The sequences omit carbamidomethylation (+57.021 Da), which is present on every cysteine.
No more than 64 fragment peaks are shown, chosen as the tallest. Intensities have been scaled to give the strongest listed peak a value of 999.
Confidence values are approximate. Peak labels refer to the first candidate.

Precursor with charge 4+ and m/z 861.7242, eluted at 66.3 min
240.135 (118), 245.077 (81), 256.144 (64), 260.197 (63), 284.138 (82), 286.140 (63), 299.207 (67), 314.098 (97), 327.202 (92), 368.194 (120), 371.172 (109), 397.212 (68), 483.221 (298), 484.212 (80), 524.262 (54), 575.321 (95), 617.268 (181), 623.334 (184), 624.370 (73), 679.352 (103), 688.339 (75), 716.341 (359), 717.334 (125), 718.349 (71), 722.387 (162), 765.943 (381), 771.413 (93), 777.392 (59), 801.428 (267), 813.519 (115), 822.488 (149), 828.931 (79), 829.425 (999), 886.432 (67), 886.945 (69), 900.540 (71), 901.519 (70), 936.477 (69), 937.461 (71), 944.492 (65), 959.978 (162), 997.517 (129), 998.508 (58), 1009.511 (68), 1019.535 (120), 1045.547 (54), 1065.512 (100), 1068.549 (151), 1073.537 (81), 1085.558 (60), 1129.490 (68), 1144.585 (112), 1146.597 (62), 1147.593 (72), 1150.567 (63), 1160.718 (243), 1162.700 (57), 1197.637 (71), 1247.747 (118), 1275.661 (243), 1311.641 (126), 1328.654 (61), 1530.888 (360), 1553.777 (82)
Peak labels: 260.197 -> y2, 813.519 -> y9, 1160.718 -> y12, 1247.747 -> y13, 624.370 -> y13++, 1530.888 -> y15, 765.943 -> y15++, 822.488 -> y16++, 900.540 -> y18++, 617.268 -> b5, 716.341 -> b6, 829.425 -> b7, 997.517 -> b9, 1068.549 -> b10, 1311.641 -> b12, 801.428 -> a7, 240.135 -> internal-PAA, 256.144 -> internal-PW-CO, 284.138 -> internal-PW, 327.202 -> internal-GLGV, 368.194 -> internal-PAAQ, 371.172 -> internal-PWS, 483.221 -> internal-PAAQD
Call: RAEMEVIPAAQDYGLGVIPWSPLHGGLLGGVIK
Certainty: 0.90
Modified residues: none; Elemental formula: C158H251N41O43S; Theoretical neutral mass: 3442.8435 Da; Matched intensity: 57%; Bond coverage: 13 of 32; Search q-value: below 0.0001; Protein: Aldo/keto reductase (OGH68_16035, A0ABY6I7L1); Residues: 195-227

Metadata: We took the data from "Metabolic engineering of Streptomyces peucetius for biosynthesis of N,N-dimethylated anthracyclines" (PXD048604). Sampled organism(s): Streptomyces peucetius subsp. caesius. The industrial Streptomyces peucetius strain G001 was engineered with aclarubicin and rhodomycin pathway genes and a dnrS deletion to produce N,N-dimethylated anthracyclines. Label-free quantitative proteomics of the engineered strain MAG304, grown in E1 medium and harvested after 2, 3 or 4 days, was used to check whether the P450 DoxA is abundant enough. Proteins were subjected to digestion with trypsin. Recorded with HCD fragmentation (instrument: Q Exactive HF).